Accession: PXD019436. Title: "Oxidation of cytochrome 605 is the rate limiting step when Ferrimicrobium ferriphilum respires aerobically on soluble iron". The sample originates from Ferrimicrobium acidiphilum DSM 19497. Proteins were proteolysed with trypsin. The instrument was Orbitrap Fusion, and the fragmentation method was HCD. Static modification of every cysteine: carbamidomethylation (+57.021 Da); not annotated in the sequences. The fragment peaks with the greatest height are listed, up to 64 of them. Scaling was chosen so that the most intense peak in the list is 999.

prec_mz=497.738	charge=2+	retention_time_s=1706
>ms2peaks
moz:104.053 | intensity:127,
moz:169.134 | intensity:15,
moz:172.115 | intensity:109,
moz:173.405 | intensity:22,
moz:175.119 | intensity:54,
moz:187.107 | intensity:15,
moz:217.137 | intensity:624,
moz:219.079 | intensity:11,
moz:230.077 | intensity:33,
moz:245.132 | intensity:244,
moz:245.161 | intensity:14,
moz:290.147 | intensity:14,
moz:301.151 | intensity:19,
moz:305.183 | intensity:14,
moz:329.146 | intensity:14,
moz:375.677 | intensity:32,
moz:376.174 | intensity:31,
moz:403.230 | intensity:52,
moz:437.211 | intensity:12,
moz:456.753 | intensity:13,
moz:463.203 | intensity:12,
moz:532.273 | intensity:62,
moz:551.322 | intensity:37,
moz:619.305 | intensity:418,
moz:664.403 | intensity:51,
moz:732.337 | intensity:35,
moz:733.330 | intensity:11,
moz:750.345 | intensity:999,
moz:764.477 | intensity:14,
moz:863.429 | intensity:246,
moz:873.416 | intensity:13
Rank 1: MLMSELN[Deamidated]R
ID confidence: 0.99
Chemical formula: C40H71N11O14S2
Monoisotopic mass: 993.4623 Da
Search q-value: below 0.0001
Protein: NADH-quinone oxidoreductase subunit D (nqo4, A0A0D8FXH2)
Species: Ferrimicrobium acidiphilum
Neutral mass: 993.461 Da
Peaks accounted for: y6 at 750.345; a2 at 217.137; y5 at 619.305; y7 at 863.429; b2 at 245.132; Imm-M at 104.053; y4 at 532.273; y1 at 175.119; y3 at 403.230; y6-H2O at 732.337; y6++ at 375.677; b3 at 376.174; y5-H2O++ at 301.151; y2 at 290.147; b4 at 463.203; internal-MS at 219.079